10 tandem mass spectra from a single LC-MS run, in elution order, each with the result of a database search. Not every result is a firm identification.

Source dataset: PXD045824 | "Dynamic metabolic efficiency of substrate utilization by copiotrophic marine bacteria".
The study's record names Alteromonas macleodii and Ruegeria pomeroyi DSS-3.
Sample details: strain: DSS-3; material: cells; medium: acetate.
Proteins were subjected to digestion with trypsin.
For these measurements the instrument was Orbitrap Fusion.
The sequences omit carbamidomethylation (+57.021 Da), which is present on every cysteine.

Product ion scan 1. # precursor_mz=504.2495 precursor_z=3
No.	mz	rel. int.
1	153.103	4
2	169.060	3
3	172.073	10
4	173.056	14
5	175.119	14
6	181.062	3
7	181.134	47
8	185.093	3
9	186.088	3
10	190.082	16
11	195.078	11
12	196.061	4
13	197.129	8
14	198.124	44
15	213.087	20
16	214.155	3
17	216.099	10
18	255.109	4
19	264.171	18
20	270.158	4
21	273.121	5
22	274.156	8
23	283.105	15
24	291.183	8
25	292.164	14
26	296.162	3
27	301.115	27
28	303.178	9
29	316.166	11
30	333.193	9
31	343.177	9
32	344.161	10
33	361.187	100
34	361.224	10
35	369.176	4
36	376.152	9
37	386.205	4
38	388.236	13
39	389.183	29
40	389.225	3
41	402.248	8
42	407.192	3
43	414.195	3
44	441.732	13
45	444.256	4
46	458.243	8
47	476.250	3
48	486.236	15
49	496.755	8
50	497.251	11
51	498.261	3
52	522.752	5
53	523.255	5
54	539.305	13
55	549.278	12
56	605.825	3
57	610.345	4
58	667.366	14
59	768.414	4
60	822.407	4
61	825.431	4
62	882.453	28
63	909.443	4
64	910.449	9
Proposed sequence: N(+0.98)GQISQGGTGAHVQR
Match confidence: good, 95%
Elemental formula: C60H99N23O23
Share of listed intensity explained: 31%
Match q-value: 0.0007
Species: Ruegeria pomeroyi
Peak labels: b2 (173.056) | y1 (175.119) | internal GGT (216.099) | y4²⁺ (270.158) | a3 (273.121) | b3-H2O (283.105) | b3 (301.115) | y2 (303.178) | a4 (386.205) | y3 (402.248) | b4 (414.195) | y9²⁺ (441.732) | y10-H2O²⁺ (496.755) | y10-NH3²⁺ (497.251) | y4 (539.305) | y11²⁺ (549.278) | y12²⁺ (605.825) | y5 (610.345) | y6 (667.366) | y7 (768.414) | y8 (825.431) | y9 (882.453)

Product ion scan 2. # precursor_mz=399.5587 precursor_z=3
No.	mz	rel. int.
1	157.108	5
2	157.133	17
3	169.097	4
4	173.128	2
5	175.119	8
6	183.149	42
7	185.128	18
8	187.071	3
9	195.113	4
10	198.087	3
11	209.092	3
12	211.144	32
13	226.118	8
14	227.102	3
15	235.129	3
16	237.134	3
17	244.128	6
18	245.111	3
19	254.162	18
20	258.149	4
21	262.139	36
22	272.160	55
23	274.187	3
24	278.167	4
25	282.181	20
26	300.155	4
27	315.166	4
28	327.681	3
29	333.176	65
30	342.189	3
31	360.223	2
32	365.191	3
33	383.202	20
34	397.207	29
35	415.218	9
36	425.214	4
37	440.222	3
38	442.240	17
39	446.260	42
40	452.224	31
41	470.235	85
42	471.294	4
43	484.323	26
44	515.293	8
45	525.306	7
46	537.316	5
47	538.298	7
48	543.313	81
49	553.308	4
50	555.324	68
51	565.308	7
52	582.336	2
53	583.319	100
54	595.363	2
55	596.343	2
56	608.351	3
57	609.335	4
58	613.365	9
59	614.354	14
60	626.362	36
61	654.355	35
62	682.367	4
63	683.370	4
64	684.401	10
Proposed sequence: RPESLAPLADK
Match confidence: firm, 99%
Elemental formula: C52H89N15O17
Share of listed intensity explained: 85%
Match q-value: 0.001
Species: Ruegeria pomeroyi
Cleavage: one end was not made by the enzyme
Peak labels: internal LA-CO (157.133) | internal AP (169.097) | internal PL-CO (183.149) | internal LA (185.128) | internal AD (187.071) | internal PE-H2O (209.092) | internal PL (211.144) | internal PE (227.102) | b2-NH3 (237.134) | y2-H2O (244.128) | y2-NH3 (245.111) | b2 (254.162) | y2 (262.139) | y5²⁺ (272.160) | internal LAP (282.181) | internal LAD (300.155) | y3-H2O (315.166) | b6²⁺ (327.681) | y3 (333.176) | b3-H2O (365.191) | b3 (383.202) | internal PLAD (397.207) | a4 (442.240) | y4 (446.260) | b4-H2O (452.224) | b4 (470.235) | y5-H2O (525.306) | y5 (543.313) | a5 (555.324) | b5-H2O (565.308) | b5 (583.319) | y6-H2O (596.343) | y6 (614.354) | a6 (626.362) | b6 (654.355)

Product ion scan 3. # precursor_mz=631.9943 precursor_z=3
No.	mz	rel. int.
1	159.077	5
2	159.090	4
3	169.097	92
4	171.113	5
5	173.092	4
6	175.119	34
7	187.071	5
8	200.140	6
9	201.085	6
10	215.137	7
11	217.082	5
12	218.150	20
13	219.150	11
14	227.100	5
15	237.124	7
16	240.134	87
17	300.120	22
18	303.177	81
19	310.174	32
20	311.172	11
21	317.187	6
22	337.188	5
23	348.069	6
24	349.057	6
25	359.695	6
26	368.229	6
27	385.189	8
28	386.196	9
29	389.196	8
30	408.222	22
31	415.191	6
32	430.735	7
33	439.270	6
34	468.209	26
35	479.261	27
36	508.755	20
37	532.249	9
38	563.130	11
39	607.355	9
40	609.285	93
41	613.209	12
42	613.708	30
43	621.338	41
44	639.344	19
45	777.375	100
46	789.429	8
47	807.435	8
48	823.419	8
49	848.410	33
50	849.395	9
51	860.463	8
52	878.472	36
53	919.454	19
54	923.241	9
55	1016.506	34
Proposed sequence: EAAKPAAPAAPAAPAPSDYK
Match confidence: good, 90%
Elemental formula: C85H132N22O27
Share of listed intensity explained: 70%
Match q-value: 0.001
Species: Ruegeria pomeroyi
Cleavage: one end was not made by the enzyme
Peak labels: internal PA (169.097) | a2 (173.092) | internal AK (200.140) | b2 (201.085) | b5-H2O²⁺ (240.134) | internal PSD (300.120) | y2 (310.174) | b7-H2O²⁺ (311.172) | internal PAAP (337.188) | b8-H2O²⁺ (359.695) | internal AAKP (368.229) | y7²⁺ (389.196) | internal PAAPA (408.222) | b10-H2O²⁺ (430.735) | internal PAPSD (468.209) | b5-H2O (479.261) | y10²⁺ (508.755) | y5 (609.285) | b7-H2O (621.338) | b7 (639.344) | y7 (777.375) | b9-H2O (789.429) | b9 (807.435) | y8 (848.410) | b10-H2O (860.463) | b10 (878.472) | y9 (919.454) | y10 (1016.506)

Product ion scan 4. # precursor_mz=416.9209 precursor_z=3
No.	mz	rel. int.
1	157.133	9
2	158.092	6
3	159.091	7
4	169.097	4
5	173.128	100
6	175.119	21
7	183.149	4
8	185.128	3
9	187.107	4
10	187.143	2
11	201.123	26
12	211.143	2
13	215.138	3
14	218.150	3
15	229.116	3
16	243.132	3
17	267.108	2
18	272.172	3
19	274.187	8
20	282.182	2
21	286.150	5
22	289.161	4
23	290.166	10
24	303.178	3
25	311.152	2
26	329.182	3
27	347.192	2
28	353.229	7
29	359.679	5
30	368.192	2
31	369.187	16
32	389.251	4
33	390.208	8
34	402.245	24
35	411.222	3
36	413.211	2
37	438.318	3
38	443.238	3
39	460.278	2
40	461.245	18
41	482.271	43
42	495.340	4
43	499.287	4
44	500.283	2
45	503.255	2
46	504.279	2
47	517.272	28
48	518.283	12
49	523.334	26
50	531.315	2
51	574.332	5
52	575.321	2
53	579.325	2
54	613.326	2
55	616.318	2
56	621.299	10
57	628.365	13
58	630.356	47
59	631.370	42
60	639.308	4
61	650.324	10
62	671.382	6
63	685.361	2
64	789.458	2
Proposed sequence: RPVIGPPAIEAK as its M+1 isotope
Match confidence: good, 90%
Elemental formula: C57H98N16O15
Share of listed intensity explained: 15%
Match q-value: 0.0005
Species: Ruegeria pomeroyi
Peak labels: y2-NH3 (201.123) | y2 (218.150) | y3-H2O (329.182) | y3 (347.192) | b3 (353.229) | y4 (460.278) | a5 (495.340) | b5 (523.334) | y5 (531.315) | y6 (628.365)

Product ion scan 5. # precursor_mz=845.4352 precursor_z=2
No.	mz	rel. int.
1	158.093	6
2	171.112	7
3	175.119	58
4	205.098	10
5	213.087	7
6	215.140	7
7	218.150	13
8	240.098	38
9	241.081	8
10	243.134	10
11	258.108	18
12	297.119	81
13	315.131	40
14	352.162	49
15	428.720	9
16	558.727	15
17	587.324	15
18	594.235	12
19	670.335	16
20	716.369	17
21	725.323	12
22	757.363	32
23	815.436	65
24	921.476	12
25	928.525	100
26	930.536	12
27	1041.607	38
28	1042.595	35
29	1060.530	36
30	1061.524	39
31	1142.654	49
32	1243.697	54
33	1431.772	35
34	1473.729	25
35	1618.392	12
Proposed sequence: EQGMTTIIVEQNAVR as its M+1 isotope
Match confidence: firm, 99%
Elemental formula: C70H121N21O25S
Share of listed intensity explained: 64%
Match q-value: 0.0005
Species: Ruegeria pomeroyi
Peak labels: y1-NH3 (158.093) | internal AV (171.112) | y1 (175.119) | internal TI (215.140) | b2-H2O (240.098) | b2-NH3 (241.081) | b2 (258.108) | b3-H2O (297.119) | b3 (315.131) | y5 (587.324) | y6 (716.369) | y7 (815.436) | y8 (928.525) | y9 (1041.607) | y10 (1142.654) | y11 (1243.697) | y13 (1431.772)

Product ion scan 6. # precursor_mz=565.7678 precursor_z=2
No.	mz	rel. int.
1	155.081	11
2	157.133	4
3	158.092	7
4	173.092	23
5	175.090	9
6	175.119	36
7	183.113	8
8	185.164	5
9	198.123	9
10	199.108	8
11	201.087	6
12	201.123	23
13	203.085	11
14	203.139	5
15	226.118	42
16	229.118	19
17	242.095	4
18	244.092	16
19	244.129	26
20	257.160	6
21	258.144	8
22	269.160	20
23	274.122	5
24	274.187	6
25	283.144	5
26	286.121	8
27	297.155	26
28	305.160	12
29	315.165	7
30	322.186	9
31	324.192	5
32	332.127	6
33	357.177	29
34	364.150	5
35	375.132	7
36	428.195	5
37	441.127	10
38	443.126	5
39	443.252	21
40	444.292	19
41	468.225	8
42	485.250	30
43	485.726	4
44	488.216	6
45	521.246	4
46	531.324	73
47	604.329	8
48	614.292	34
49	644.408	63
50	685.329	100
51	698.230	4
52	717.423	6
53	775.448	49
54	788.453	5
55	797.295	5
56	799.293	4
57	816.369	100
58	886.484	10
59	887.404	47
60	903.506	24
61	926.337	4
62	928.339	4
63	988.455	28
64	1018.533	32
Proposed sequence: AATAMAEYFR
Match confidence: firm, 99%
Elemental formula: C50H75N13O15S
Share of listed intensity explained: 52%
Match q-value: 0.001
Species: Ruegeria pomeroyi
Cleavage: one end was not made by the enzyme
Peak labels: internal AT-H2O (155.081) | y1-NH3 (158.092) | internal AT (173.092) | internal AM-CO (175.090) | y1 (175.119) | internal AE (201.087) | internal AM (203.085) | b3-H2O (226.118) | b3 (244.129) | internal AMA (274.122) | b4-H2O (297.155) | y2-NH3 (305.160) | b4 (315.165) | y2 (322.186) | internal MAE (332.127) | internal AEY (364.150) | b5-H2O (428.195) | y3-NH3 (468.225) | y3 (485.250) | y8-H2O²⁺ (485.726) | y9-H2O²⁺ (521.246) | y4 (614.292) | y5 (685.329) | y6 (816.369) | y7 (887.404) | y8 (988.455)

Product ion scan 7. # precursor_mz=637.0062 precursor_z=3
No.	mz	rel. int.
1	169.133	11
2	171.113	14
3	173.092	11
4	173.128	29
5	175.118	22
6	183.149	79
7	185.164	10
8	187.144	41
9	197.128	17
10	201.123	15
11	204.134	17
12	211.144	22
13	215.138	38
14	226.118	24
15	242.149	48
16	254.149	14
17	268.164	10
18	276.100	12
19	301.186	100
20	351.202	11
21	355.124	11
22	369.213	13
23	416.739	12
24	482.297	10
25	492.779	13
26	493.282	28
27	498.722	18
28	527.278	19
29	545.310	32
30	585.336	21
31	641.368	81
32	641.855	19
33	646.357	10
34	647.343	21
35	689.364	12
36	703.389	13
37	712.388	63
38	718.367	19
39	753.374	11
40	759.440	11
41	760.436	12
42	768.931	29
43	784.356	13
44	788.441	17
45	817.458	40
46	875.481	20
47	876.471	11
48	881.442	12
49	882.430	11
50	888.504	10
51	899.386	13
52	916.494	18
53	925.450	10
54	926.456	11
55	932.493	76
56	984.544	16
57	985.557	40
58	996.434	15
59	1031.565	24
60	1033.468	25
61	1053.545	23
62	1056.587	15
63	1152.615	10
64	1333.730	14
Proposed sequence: SGMPIGTIVHNIEMKPGK
Match confidence: firm, 99%
Elemental formula: C83H141N23O24S2
Share of listed intensity explained: 29%
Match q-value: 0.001
Species: Ruegeria pomeroyi
Cleavage: one end was not made by the enzyme
Peak labels: y2 (204.134) | internal PIG (268.164) | b3 (276.100) | y3 (301.186) | internal PIGT (369.213) | internal PIGTI (482.297) | y9²⁺ (527.278) | y15³⁺ (545.310) | y6 (689.364) | y13-H2O²⁺ (703.389) | y13²⁺ (712.388) | y14²⁺ (768.931) | y15²⁺ (817.458) | y8 (916.494) | y9 (1053.545) | y10 (1152.615)

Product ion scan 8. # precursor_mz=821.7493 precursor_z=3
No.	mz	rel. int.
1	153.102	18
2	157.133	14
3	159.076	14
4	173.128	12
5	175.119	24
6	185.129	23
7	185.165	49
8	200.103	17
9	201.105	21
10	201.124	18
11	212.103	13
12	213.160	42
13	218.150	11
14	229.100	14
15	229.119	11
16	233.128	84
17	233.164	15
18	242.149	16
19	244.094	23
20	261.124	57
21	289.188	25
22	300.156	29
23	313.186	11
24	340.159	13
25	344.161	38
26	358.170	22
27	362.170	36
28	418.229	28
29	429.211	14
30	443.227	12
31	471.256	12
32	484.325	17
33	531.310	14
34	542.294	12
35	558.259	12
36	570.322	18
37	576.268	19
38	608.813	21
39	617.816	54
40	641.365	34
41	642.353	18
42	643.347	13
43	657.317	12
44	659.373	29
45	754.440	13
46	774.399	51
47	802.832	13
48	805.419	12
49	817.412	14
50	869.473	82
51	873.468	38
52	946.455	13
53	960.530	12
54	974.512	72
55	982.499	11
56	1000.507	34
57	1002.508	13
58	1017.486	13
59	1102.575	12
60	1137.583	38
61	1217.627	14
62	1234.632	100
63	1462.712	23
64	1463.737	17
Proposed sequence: LVASAQALDMPMPYTVDQIEAAK as its M+1 isotope
Match confidence: firm, 99%
Elemental formula: C108H176N26O35S2
Share of listed intensity explained: 79%
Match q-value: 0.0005
Species: Ruegeria pomeroyi
Peak labels: internal AL-CO (157.133) | internal AS (159.076) | internal AL (185.129) | a2 (185.165) | internal AQ (200.103) | y4-NH3²⁺ (201.105) | y2-NH3 (201.124) | b2 (213.160) | y2 (218.150) | internal MP (229.100) | internal LD (229.119) | internal PY-CO (233.128) | internal QI (242.149) | internal DQ (244.094) | internal PY (261.124) | y3 (289.188) | internal ALD (300.156) | internal QAL (313.186) | internal PYT-H2O (344.161) | internal ASAQ (358.170) | internal PYT (362.170) | y4 (418.229) | y5 (531.310) | b6 (570.322) | internal PYTVD (576.268) | y11-H2O²⁺ (608.813) | y11²⁺ (617.816) | b7 (641.365) | y6-NH3 (642.353) | y6 (659.373) | b8 (754.440) | y7 (774.399) | b9 (869.473) | y8 (873.468) | y9 (974.512) | b10-H2O (982.499) | b10 (1000.507) | y10 (1137.583) | y11 (1234.632) | y13 (1462.712)

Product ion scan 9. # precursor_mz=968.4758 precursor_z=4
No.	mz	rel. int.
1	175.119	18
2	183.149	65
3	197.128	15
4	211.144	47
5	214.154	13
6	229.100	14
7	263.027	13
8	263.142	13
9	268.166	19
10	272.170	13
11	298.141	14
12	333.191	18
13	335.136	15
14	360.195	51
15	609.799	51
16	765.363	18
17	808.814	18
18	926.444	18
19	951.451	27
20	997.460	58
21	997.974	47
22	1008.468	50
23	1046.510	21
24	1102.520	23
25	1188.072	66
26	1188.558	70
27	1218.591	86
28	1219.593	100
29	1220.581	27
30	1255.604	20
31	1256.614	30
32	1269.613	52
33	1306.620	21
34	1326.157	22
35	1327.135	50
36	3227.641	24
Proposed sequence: MQAGGLRPDIVTDQTSAHDPINGYLPLGWTMAEWK as its M+2 isotope
Match confidence: good, 90%
Elemental formula: C172H262N46O52S2
Share of listed intensity explained: 62%
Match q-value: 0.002
Species: Ruegeria pomeroyi
Peak labels: internal PI-CO (183.149) | internal PI (211.144) | internal PLG (268.166) | y2 (333.191) | internal NGY (335.136) | y10²⁺ (609.799) | y6 (765.363) | b9 (926.444) | y7 (951.451) | b19²⁺ (997.460) | y8 (1008.468) | b21²⁺ (1102.520) | b23²⁺ (1188.072) | y10 (1218.591) | y10 M+1 (1219.593) | b24²⁺ (1269.613) | y23-H2O²⁺ (1306.620) | b25²⁺ (1326.157)

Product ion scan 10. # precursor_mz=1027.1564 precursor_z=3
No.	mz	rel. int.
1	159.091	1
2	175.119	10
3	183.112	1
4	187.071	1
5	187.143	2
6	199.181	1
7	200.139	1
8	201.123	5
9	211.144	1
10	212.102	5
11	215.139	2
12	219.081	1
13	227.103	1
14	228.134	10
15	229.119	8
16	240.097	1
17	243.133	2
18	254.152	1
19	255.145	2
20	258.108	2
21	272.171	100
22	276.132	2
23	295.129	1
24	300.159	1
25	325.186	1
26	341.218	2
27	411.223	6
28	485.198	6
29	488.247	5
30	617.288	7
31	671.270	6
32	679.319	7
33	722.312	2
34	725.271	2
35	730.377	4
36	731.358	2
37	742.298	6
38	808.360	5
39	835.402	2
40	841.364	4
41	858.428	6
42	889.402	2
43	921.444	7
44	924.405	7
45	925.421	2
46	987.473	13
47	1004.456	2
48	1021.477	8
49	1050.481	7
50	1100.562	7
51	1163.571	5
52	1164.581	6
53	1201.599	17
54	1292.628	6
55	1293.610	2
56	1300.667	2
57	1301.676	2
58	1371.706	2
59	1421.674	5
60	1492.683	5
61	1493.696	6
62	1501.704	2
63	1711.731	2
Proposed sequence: LNITDMFWP(+15.99)NGTDGEAVTIEQIETDPR as its M+1 isotope
Match confidence: fair, 65%
Competing matches: LNITDM(+15.99)FWPNGTDGEAVTIEQIETDPR as its M+1 isotope, speculative, 25%; LNITDMFW(+15.99)PNGTDGEAVTIEQIETDPR as its M+1 isotope, speculative, 5%
Species: Ruegeria pomeroyi
Peak labels for the leading candidate: imm W (159.091) | y1 (175.119) | internal VT-H2O (183.112) | internal GE (187.071) | internal IT-CO (187.143) | a2 (200.139) | internal VT (201.123) | internal IT (215.139) | b2 (228.134) | internal EQ-H2O (240.097) | internal IE (243.133) | y2-NH3 (255.145) | internal EQ (258.108) | y2 (272.171) | b3 (341.218) | y4 (488.247) | y5 (617.288) | y6 (730.377) | b7 (835.402) | y7 (858.428) | y8 (987.473) | b8-NH3 (1004.456) | b8 (1021.477) | y9 (1100.562) | y10 (1201.599) | y11 (1300.667) | y11 M+1 (1301.676) | y12 (1371.706)